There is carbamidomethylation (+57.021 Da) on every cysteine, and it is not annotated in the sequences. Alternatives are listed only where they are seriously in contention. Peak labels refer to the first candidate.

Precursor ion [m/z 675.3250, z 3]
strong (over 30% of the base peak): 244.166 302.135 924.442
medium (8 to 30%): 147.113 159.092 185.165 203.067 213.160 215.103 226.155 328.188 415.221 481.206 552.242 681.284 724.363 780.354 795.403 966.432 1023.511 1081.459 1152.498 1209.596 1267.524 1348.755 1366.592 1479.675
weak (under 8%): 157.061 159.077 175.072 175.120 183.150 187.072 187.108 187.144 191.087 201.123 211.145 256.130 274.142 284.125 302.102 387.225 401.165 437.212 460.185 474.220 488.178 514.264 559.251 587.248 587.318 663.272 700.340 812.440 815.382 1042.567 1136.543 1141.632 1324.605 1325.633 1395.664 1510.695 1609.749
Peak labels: 147.113: y1 +K | 244.166: y2 +P | 474.220: y4 +DD | 724.363: y6 +HI | 795.403: y7 +A | 924.442: y8 +E | 1023.511: y9 +V | 1209.596: y10 +W | 1324.605: y11 +D | 1395.664: y12 +A | 1510.695: y13 +D | 1609.749: y14 +V | 203.067: b2 +SD | 302.135: b3 +V | 415.221: b4 +L | 815.382: b8 | 226.155: y2-H2O | 284.125: b3-H2O | 175.072: a2 | 274.142: a3 | 387.225: a4 | 159.077: internal-DA-CO | 185.165: internal-VL-CO | 187.072: internal-DA | 187.108: internal-DV-CO | 213.160: internal-VL | 215.103: internal-DV | 328.188: internal-DVL | 401.165: internal-VDAD | 437.212: internal-VEAH | 481.206: internal-HIDD | 488.178: internal-DADW | 159.092: immonium W
Plausible peptides:
  SDVLVDADWVEAHIDDPK (99%)
Formula: C89H134N22O32
Theoretical neutral mass: 2022.9535 Da
Precursor mass error: -0.1 ppm
Matched intensity: 66%
Bond coverage: 14 of 17
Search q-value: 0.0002
Protein: Sulfurtransferase (SRIMR7_16605, A0ABY3Z0J4)
Residues: 4-21
Protein's organism: Streptomyces rimosus
Observed mass: 2022.953 Da
Order not shown by the fragments: S1-D2, H13-I14

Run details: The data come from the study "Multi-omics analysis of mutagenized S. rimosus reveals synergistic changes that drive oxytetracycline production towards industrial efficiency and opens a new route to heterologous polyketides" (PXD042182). organism=Streptomyces rimosus subsp. rimosus. Conditions of this sample: material: cells. Protein digestion was performed with trypsin. Spectra were acquired on Q Exactive HF. Fragment m/z values are singly charged equivalents where a charge could be assigned, and as recorded otherwise.